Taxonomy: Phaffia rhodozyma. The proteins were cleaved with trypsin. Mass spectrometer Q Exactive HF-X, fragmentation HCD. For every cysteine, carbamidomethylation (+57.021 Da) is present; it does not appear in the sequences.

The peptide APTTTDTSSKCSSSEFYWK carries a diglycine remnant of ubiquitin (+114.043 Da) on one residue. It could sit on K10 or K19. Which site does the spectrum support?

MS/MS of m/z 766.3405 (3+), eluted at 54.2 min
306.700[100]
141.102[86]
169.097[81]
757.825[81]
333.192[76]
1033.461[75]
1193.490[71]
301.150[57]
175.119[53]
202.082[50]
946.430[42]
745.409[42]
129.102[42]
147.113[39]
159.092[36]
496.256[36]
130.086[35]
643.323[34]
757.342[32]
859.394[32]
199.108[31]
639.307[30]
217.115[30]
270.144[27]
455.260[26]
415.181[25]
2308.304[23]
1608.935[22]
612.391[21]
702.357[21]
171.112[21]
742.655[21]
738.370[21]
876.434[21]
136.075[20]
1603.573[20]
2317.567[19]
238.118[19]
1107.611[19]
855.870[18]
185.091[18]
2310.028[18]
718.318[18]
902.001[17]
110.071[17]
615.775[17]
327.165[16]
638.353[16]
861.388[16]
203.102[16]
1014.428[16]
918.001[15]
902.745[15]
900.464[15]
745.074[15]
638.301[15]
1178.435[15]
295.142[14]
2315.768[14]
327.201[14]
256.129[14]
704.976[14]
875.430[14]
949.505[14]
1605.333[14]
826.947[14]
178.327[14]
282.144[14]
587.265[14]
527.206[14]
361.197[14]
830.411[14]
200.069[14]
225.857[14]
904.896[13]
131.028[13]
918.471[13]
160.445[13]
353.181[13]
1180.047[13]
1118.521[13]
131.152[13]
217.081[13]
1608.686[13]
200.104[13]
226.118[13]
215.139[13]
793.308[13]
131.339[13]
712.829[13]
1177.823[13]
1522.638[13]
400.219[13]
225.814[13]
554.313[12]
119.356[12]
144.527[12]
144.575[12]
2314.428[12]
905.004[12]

The modification is assigned to K10: APTTTDTSSK(+114.04)CSSSEFYWK. Checked against y2 at 333.192, y8 at 1033.461 and y9 at 1193.490: K10 fits, no fit for K19.

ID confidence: 99%
Fragment matches: 129.102 (y1-H2O) | 130.086 (y1-NH3) | 136.075 (imm Y) | 141.102 (a2) | 147.113 (y1) | 159.092 (imm W) | 169.097 (b2) | 270.144 (b3) | 333.192 (y2) | 353.181 (b4-H2O) | 496.256 (y3) | 587.265 (b6) | 643.323 (y4) | 718.318 (y10++) | 742.655 (y18+++) | 757.342 (b8-H2O) | 855.870 (y13++) | 859.394 (y6) | 946.430 (y7) | 1014.428 (y16++) | 1033.461 (y8) | 1193.490 (y9)